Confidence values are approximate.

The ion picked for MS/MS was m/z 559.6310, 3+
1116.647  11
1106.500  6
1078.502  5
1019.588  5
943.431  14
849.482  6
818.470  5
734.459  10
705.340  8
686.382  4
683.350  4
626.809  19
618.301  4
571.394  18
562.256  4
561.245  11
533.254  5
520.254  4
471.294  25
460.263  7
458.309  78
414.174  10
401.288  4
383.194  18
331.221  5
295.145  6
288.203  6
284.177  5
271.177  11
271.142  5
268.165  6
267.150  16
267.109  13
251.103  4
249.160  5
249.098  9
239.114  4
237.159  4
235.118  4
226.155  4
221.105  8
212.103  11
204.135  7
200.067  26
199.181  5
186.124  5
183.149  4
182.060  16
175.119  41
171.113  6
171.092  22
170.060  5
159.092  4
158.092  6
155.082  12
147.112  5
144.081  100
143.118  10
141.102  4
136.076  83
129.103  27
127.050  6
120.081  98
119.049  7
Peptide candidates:
- FFEHPGLDYIGILR (confident)
Formula: C81H117N19O20 | Matched intensity: 57% | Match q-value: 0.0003 | From protein: Penicillin-binding protein 1A (mrcA, A0A0K2GID9) | Neutral mass: 1675.871 Da | Order not shown by the fragments: E3-H4, G6-L7
Matched peaks: imm(F) = 120.081, imm(Y) = 136.076, int GL-CO = 143.118, int PG = 155.082, y1-NH3+ = 158.092, int GL = 171.113, y1+ = 175.119, int HP = 235.118, int EH-CO = 239.114, int EH-H2O = 249.098, int EH = 267.109, a2+ = 267.150, int PGL = 268.165, y2-NH3+ = 271.177, y2+ = 288.203, b2+ = 295.145, int PGLD = 383.194, y3+ = 401.288, y4+ = 458.309, a4+ = 533.254, b4+ = 561.245, y5+ = 571.394, y6+ = 734.459, y7+ = 849.482, b8+ = 943.431, y9+ = 1019.588, a9+ = 1078.502, b9+ = 1106.500, y10+ = 1116.647

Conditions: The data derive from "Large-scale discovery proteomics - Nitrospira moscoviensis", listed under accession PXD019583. The origin of the sample is Nitrospira moscoviensis. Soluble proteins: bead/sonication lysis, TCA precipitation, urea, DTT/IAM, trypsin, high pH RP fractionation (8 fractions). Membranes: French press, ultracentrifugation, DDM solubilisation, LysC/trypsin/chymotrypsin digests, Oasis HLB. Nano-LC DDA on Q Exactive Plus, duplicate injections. Sample details: strain: M-1; genome: NZ_CP011801.1; material: cells; medium: NOB mineral salts medium with nitrite; setting: membrane bioreactor, steady state; extract: membrane protein fraction (DDM solubilised). Enzymatic digestion was performed using trypsin.